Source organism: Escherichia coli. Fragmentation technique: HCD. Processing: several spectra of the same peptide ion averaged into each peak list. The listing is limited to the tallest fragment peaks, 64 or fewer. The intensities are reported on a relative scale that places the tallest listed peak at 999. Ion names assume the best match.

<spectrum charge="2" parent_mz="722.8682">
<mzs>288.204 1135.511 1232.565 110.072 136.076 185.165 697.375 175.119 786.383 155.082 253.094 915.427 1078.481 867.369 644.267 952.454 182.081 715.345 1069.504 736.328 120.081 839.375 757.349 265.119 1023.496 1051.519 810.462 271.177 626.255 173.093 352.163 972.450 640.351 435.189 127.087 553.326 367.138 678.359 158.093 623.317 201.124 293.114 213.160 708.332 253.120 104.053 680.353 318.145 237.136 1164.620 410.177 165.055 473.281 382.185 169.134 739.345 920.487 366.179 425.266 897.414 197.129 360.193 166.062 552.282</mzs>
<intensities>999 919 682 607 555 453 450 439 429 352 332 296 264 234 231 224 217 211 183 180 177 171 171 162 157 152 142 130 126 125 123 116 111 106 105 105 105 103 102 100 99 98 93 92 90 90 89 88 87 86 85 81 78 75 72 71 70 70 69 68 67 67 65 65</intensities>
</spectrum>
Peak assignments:
y1 +R	175.119
y2 +L	288.204
y3 +H	425.266
y5 +GA	553.326
y6 +S	640.351
y7 +G	697.375
y8 +L	810.462
b2 +HD	253.094
y1-NH3	158.093
y2-NH3	271.177
y7-NH3	680.353
imm H	110.072
Hits:
1) HDN(+0.98)PGLLGSGAHLR	very high
Modified residues: deamidation on N3
Theoretical neutral mass: 1443.7219 Da
Source protein: Glucokinase (glk, P0A6V8)
Stretches of unproven order: H1-D2, N3-L6, G10-A11